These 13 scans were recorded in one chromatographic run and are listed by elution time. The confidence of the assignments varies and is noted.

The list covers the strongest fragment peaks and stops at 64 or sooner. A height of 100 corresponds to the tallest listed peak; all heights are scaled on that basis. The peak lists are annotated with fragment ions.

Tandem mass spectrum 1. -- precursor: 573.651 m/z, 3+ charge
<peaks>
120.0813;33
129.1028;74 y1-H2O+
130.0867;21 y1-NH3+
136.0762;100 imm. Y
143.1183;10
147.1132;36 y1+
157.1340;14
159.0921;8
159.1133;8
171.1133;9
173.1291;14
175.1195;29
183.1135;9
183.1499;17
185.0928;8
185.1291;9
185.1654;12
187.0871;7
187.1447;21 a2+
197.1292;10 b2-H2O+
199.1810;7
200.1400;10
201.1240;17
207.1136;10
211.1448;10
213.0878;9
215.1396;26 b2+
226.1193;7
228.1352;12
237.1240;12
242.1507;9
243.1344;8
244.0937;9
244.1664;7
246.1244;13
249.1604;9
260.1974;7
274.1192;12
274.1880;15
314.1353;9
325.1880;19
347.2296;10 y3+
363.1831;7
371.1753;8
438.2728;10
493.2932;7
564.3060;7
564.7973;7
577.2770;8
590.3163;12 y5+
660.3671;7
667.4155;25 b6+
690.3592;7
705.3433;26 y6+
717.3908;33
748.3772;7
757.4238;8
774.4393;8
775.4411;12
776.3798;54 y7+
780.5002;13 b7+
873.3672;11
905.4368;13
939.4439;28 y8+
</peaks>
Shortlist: {"LTK[Methyl]PVNIYADQDTVK": 0.85, "none of these": 0.15}

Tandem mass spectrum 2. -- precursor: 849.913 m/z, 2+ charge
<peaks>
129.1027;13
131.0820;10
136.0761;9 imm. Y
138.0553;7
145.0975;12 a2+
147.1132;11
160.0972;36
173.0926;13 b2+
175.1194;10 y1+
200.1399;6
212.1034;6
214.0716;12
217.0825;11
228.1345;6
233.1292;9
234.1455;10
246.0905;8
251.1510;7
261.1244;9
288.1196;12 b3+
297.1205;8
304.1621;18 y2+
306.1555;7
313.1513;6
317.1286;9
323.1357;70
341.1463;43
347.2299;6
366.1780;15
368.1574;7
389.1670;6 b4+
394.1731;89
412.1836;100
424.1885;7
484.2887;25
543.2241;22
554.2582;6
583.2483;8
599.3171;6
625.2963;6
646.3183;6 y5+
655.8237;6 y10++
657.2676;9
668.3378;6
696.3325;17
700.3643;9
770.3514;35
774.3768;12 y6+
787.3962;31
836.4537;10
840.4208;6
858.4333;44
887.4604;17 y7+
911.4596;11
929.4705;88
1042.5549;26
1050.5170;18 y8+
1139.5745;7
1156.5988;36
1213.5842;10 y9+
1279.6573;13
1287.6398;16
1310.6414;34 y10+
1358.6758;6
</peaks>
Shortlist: {"TADTPYYIQNLDER": 0.90}
Specificity: one end was not made by the enzyme

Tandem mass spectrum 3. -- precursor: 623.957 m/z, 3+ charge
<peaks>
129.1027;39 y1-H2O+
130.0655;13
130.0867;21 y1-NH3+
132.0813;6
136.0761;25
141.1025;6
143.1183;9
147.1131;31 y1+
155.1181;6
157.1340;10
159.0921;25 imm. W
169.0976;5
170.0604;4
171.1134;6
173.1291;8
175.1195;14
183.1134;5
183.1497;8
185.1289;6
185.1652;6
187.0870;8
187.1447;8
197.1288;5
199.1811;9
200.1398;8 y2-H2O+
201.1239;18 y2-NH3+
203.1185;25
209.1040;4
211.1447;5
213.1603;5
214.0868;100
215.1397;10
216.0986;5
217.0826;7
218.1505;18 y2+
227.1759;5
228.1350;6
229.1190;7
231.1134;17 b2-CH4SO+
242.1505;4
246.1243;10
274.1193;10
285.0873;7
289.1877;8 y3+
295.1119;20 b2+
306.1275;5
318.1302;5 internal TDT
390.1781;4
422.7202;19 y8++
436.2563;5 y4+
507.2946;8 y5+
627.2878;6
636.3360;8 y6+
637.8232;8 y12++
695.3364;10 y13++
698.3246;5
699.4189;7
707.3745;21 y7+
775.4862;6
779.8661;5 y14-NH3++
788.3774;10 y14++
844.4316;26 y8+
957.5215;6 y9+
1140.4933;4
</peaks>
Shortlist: {"FM[Oxidation]WDTDTIHAEAFAAK": 0.75, "none of these": 0.25}

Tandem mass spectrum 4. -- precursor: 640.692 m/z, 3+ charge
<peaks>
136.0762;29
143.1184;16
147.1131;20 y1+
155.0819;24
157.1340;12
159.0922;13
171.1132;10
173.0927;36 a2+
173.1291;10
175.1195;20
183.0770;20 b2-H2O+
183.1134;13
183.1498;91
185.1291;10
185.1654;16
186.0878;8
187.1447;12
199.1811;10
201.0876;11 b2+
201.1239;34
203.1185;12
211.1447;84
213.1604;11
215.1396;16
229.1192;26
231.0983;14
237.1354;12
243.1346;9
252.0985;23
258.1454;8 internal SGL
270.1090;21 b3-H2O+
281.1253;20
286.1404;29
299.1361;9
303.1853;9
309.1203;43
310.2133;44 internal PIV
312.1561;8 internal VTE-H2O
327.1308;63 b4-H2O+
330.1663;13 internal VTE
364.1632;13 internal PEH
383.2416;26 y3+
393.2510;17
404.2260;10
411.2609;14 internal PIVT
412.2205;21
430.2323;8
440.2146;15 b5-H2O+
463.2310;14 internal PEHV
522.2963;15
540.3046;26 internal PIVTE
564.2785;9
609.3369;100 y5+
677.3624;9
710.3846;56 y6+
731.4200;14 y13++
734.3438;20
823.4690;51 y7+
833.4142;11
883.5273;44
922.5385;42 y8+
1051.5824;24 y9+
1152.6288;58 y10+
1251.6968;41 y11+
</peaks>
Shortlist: {"EASGLPIVTEVLTPEHVK at M+1": 0.99}

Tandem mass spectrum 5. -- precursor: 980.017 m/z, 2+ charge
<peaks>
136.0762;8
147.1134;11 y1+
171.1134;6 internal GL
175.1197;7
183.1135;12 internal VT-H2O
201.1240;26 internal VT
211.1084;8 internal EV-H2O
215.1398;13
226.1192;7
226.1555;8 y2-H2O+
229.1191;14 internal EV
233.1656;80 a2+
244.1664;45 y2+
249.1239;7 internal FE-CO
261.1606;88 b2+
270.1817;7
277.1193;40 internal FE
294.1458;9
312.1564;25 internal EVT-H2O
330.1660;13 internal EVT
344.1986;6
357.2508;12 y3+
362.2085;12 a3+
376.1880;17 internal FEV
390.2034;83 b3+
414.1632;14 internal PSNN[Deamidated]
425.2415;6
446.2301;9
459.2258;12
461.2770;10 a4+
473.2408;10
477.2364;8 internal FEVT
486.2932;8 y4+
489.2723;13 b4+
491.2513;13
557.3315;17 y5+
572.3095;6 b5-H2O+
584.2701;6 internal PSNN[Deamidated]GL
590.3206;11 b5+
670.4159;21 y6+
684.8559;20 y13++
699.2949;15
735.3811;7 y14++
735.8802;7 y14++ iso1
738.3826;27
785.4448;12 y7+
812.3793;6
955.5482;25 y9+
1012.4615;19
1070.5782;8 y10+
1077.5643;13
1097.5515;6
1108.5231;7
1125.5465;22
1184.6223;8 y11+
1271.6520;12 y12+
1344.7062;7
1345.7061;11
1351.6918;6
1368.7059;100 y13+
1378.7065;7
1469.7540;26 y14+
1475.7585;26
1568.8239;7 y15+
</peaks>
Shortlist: {"LFEVTPSNN[Deamidated]GLDLAELPK at M+1": 0.90}

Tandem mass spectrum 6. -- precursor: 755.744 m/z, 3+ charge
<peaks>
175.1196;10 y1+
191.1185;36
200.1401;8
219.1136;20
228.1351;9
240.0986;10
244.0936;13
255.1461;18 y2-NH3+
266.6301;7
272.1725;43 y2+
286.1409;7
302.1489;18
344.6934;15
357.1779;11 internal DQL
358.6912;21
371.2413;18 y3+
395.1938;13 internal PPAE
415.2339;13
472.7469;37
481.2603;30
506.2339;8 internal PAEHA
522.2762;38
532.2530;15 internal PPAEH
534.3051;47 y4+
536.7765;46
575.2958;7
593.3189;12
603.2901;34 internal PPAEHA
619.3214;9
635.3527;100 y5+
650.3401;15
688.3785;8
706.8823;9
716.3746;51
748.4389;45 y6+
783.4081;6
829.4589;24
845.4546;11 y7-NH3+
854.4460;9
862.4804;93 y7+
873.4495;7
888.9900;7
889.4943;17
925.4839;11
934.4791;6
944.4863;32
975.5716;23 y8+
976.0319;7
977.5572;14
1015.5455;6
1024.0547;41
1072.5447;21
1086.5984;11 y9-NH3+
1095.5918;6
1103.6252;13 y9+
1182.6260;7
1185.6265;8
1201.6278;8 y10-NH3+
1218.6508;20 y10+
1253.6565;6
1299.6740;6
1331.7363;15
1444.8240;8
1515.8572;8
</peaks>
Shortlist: {"FPPPAEHAVVDQLNLTYVPR at M+2": 0.99}

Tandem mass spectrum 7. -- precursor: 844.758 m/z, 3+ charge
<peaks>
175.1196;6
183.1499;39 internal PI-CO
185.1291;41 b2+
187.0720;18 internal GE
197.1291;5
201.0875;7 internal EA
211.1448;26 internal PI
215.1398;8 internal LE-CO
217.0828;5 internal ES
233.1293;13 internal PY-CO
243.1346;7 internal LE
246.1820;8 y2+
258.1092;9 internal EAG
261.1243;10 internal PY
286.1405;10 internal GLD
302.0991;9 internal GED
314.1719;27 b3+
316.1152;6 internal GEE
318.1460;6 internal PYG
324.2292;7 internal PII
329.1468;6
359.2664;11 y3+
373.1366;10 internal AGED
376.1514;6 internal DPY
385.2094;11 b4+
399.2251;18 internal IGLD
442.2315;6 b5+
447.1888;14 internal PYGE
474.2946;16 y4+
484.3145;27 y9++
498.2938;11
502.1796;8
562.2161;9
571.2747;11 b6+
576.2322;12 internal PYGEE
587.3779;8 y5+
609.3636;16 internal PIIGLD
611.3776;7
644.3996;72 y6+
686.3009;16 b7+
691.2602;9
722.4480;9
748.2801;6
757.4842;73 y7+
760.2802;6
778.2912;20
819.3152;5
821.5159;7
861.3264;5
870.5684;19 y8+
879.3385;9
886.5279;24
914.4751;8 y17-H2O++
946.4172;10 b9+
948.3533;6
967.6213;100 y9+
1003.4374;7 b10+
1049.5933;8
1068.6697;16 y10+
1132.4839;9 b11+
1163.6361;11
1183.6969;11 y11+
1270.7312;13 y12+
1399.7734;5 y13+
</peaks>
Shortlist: {"ALEAGEDPYGEESDTPIIGLDLVK at M+1": 0.99}

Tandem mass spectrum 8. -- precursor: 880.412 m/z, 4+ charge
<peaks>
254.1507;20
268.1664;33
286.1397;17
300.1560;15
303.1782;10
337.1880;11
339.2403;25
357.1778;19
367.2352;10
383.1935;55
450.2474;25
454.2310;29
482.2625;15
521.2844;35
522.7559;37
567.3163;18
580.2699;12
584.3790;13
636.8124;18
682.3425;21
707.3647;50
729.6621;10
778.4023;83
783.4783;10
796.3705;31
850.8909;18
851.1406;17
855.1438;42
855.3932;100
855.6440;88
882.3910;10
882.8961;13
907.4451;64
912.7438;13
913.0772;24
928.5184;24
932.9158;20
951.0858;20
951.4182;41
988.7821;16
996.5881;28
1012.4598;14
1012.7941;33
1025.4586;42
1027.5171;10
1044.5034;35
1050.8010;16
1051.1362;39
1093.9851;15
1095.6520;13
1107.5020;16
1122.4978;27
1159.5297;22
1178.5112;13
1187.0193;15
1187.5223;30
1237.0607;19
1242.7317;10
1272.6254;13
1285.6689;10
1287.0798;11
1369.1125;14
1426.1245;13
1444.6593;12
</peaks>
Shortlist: no peptide assigned

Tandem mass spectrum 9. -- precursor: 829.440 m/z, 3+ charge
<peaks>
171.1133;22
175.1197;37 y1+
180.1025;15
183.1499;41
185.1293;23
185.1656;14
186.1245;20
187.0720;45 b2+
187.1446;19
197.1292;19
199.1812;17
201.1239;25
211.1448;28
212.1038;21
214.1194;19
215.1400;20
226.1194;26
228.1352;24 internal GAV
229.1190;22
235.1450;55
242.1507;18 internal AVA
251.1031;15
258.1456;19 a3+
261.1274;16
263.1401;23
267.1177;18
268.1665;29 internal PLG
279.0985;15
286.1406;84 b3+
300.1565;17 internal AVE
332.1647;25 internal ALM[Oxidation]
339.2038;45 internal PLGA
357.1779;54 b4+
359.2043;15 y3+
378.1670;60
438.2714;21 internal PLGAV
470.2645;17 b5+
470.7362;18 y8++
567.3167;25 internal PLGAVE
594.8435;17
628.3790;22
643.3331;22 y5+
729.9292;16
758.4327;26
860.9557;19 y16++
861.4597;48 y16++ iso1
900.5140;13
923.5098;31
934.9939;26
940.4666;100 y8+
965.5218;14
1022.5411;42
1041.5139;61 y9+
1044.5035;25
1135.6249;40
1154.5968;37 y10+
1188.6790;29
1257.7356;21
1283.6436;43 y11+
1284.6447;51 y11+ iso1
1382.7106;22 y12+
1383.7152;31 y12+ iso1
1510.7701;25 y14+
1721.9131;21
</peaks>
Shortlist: {"DAVALM[Oxidation]FPLGAVEITPAEHFSPR at M+2": 0.90}

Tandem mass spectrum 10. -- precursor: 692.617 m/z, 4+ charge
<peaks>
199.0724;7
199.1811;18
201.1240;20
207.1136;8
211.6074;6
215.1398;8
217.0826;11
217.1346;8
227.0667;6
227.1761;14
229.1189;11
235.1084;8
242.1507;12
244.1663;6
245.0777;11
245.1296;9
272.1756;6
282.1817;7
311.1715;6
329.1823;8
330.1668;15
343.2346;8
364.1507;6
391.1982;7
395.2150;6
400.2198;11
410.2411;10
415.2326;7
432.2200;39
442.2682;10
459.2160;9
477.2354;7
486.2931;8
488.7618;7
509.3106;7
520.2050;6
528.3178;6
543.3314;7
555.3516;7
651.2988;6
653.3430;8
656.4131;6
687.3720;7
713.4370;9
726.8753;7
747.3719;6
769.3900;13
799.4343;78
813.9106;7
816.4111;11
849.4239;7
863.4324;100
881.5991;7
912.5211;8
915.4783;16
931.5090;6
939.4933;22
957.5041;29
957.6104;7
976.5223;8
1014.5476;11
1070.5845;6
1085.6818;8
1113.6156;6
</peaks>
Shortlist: unidentified

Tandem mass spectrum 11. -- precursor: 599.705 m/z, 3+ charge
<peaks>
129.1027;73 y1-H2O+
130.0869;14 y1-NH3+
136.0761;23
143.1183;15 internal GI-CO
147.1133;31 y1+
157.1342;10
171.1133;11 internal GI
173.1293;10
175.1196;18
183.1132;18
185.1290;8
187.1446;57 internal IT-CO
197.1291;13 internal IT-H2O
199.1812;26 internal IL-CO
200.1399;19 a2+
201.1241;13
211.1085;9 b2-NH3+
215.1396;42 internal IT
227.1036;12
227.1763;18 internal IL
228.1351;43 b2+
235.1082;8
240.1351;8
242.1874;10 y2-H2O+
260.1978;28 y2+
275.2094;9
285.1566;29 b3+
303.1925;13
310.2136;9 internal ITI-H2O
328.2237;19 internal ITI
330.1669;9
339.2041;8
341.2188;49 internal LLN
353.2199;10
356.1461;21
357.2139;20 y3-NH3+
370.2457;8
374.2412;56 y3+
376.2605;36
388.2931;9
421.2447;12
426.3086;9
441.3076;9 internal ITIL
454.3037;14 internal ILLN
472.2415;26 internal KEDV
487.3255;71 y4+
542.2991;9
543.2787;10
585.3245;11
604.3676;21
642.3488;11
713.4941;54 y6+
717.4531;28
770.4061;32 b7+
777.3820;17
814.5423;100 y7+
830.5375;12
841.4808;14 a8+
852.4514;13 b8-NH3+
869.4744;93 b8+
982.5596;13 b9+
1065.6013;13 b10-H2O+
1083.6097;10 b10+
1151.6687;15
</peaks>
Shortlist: {"INGIKEDVITILLNLK at M+1": 0.99}

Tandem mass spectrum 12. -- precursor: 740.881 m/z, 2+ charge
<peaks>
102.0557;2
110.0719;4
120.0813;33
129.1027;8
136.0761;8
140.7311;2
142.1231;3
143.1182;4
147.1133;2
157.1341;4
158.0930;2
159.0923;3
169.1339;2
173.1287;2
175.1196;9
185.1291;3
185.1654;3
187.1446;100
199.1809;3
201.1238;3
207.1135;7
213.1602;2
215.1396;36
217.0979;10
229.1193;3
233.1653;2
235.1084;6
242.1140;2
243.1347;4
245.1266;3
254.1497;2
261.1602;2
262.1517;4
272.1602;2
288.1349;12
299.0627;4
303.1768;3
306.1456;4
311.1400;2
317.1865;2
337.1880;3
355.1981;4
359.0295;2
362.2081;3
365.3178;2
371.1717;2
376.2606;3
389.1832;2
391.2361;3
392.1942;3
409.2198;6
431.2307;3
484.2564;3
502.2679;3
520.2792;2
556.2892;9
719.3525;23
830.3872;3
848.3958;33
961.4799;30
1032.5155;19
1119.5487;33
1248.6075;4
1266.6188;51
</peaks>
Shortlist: not identified

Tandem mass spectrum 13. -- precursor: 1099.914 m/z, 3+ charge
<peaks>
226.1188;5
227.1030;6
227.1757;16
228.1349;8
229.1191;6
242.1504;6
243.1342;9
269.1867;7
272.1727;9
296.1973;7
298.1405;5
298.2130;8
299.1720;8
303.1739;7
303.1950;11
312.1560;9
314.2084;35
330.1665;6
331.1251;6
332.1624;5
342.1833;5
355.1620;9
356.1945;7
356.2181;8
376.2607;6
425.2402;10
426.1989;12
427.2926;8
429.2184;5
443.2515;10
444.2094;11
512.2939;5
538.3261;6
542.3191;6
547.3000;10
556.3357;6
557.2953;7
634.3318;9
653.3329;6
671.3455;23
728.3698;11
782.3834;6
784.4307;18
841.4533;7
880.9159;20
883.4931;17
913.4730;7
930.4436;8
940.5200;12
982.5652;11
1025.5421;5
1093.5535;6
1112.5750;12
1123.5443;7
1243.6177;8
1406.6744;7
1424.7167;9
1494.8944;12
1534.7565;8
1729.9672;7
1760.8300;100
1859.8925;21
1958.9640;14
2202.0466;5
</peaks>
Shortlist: unassigned

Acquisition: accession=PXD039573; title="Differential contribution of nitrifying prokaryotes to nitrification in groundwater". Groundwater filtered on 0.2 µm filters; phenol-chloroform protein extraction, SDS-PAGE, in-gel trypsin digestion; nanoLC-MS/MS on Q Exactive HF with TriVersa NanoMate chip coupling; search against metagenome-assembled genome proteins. Sample details: material: groundwater filter biomass (0.2 µm); setting: karstic carbonate rock aquifer groundwater; extract: phenol-chloroform protein extract, in-gel tryptic digest. Proteolytic enzyme: trypsin. These are HCD spectra acquired on Q Exactive HF.